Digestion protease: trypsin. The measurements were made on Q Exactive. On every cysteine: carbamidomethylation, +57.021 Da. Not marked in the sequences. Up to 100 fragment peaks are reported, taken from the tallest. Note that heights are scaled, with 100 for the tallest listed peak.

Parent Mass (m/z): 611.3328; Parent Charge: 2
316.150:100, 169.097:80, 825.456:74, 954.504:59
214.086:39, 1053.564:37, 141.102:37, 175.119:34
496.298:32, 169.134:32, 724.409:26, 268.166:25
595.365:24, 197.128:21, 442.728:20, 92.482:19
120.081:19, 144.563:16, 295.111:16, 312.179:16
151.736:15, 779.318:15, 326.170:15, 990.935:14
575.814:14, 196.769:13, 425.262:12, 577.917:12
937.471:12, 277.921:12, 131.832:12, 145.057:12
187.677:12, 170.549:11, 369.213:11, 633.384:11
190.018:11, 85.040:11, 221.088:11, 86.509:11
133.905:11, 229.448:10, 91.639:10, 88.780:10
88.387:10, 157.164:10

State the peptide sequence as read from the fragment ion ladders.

The precursor m/z of 611.3328 at charge 2+ translates to a neutral mass of 1220.651 Da.

Series: y; read from: C-terminus; start: water plus a proton (19.018):
y1 175.119: +156.101 = R
y2 312.179: +137.060 = H
y3 425.262: +113.083 = L/I
y4 496.298: +71.036 = A
y5 595.365: +99.067 = V
y6 724.409: +129.044 = E
y7 825.456: +101.047 = T
y8 954.504: +129.048 = E
y9 1053.564: +99.060 = V
The whole peptide (MH+) lies 168.09 above the last y ion, matching a gap, perhaps A + P

From a start of one proton (1.007), the b ions read from the N-terminal end:
b2 169.097: +168.090 = a gap, perhaps A + P
b3 268.166: +99.069 = V

Reading, N- to C-terminus: [gap 168.090]VETEVALHR (unresolved stretches are given as masses). Mass does not tell L from I, so L stands for either.

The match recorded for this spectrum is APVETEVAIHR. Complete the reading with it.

168.090: AP, 168.090 by calculation
Calculated mass 1220.651 Da; observed 1220.651 Da.

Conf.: secure, 99%
Marked peaks: a2 141.10; b2 169.10; internal PV-CO 169.13; y1 175.12; internal PV 197.13; b3 268.17; y2 312.18; internal PVE 326.17; y3 425.26; y4 496.30; y10^2+ 575.81; y5 595.37; y6 724.41; y7 825.46; y8-NH3 937.47; y8 954.50; y9 1053.56